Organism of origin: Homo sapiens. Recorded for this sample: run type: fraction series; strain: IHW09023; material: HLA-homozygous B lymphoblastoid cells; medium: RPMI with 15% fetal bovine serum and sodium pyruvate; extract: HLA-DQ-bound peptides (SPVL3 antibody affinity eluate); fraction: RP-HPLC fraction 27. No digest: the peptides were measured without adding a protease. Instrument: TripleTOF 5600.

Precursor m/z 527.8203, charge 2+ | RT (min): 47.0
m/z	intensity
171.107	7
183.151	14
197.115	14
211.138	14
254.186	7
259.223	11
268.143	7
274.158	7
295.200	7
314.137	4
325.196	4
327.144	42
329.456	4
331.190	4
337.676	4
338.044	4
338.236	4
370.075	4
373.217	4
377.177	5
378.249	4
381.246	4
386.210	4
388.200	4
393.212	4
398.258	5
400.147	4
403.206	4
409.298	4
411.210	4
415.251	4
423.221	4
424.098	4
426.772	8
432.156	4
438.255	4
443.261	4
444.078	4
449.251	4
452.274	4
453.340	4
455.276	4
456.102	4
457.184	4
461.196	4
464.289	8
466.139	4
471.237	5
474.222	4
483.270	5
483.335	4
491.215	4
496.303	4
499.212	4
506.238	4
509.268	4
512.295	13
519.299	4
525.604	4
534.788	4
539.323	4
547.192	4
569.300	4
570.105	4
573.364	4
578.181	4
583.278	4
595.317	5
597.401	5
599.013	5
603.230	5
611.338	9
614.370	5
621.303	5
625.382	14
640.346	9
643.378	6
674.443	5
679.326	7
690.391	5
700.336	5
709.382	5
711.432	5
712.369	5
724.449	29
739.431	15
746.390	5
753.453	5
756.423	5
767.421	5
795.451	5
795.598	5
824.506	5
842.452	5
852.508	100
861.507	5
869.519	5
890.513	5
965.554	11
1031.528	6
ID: IPIMGIVAGLA
Assignment confidence: good, 85%
Could also be: none
Elemental formula: C49H87N11O12S
Calculated mass: 1053.6256 Da
Mass error: +0.4 ppm
Bond coverage: 8 of 10
Source protein: HLA class I histocompatibility antigen, C alpha chain (HLA-C, P10321)
Protein positions: 306-316
Protein's organism: Homo sapiens
Neutral mass: 1053.626 Da
Ions assigned: b9 = 852.508; b7 = 724.449; a2 = 183.151; b2 = 211.138; b6 = 625.382; b5 = 512.295; b10 = 965.554; a9 = 824.506; b8 = 795.451; precursor-NH3++ = 519.299; b4 = 455.276; y4 = 331.190